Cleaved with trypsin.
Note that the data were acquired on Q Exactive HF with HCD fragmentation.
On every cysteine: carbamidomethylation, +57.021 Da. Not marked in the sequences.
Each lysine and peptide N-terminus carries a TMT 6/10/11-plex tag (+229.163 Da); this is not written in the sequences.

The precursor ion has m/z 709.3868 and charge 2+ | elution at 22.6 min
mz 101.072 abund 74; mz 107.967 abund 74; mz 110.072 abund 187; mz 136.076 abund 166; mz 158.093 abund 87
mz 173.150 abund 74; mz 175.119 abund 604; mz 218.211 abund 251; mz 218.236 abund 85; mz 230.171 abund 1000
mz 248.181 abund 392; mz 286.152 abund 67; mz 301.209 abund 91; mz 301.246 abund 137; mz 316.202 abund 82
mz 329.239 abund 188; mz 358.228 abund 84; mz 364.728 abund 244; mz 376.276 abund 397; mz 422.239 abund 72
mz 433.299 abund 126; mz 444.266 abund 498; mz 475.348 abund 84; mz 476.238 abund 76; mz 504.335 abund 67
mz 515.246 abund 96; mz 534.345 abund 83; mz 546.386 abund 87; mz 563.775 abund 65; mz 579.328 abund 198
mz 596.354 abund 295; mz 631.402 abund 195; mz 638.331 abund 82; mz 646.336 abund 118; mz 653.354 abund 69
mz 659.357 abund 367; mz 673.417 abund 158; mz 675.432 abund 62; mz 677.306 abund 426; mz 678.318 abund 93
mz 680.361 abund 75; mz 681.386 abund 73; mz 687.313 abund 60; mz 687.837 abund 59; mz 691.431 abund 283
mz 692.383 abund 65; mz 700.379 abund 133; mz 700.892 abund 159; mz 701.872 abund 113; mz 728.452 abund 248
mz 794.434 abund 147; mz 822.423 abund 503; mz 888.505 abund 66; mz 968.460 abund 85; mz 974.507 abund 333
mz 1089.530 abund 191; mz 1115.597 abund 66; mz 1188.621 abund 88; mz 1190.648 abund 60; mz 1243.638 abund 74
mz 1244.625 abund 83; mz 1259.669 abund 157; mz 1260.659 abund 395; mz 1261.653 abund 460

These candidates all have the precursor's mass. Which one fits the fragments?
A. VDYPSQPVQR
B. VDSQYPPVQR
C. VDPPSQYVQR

Pick B, VDSQYPPVQR.

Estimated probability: 99%
Labelled peaks:
175.119,y1
596.354,y5
974.507,y8
1089.530,y9
329.239,b1
444.266,b2
659.357,b4
822.423,b5
1115.597,b8
158.093,y1-NH3
286.152,y2-NH3
579.328,y5-NH3
301.246,a1
700.379,prec-H2O 2+
422.239,PPVQ internal
101.072,imm Q
136.076,imm Y
230.171,cleaved tag